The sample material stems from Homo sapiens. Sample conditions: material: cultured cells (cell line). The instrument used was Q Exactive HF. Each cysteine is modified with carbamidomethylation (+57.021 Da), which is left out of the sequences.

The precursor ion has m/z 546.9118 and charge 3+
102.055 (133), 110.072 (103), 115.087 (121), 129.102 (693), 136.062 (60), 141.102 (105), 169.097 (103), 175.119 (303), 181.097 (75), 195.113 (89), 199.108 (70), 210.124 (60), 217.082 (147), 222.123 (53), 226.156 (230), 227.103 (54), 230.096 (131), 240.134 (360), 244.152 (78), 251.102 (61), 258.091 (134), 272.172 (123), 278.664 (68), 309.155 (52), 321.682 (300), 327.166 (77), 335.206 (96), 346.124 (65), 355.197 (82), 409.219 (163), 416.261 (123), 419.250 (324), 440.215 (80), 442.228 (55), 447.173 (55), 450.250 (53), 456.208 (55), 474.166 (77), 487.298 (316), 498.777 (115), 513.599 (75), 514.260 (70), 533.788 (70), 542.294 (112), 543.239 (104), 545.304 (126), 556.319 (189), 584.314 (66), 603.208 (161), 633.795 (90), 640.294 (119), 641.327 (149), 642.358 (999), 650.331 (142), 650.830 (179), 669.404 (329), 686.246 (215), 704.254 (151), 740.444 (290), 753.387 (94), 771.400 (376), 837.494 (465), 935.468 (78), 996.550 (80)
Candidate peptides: unknown